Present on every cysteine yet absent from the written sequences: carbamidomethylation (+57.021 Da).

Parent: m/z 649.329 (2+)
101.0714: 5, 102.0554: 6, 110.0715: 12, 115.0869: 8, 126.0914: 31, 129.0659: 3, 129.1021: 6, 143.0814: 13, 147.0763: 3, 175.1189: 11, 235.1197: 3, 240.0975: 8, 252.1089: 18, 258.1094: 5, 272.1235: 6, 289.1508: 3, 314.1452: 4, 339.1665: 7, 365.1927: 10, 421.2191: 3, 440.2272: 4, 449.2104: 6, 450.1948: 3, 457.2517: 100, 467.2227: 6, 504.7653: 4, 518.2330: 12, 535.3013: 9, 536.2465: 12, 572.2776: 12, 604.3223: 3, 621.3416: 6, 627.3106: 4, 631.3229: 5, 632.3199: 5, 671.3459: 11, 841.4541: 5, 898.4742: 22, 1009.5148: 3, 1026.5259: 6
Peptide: AAEQGK(+42.01)VDPGQR
Match confidence: very strong
Modified residues: acetylation on K6
Molecular formula: C53H88N18O20
Bond coverage: 8 of 11
Observed mass: 1296.643 Da
Residues whose order the peaks leave open: P9-Q11
Labelled peaks: 175.1189 = y1 | 457.2517 = y4 | 572.2776 = y5 | 671.3459 = y6 | 841.4541 = y7 | 898.4742 = y8 | 1026.5259 = y9 | 143.0814 = b2 | 272.1235 = b3 | 627.3106 = b6 | 440.2272 = y4-NH3 | 1009.5148 = y9-NH3 | 504.7653 = y9-H2O(2+) | 115.0869 = a2 | 240.0975 = internal EQ-H2O | 258.1094 = internal EQ | 101.0714 = immonium Q | 102.0554 = immonium E | 126.0914 = immonium K(ac)-NH3

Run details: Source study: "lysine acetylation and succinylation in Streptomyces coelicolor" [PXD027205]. Organism(s): Streptomyces coelicolor. Recorded for this sample: strain: M145; material: mycelium cells; medium: TSB with 50 mM glucose; time: log phase, 2 days. Peptides were generated by digestion with trypsin. The spectra come from Q Exactive HF-X, and fragmentation was by HCD.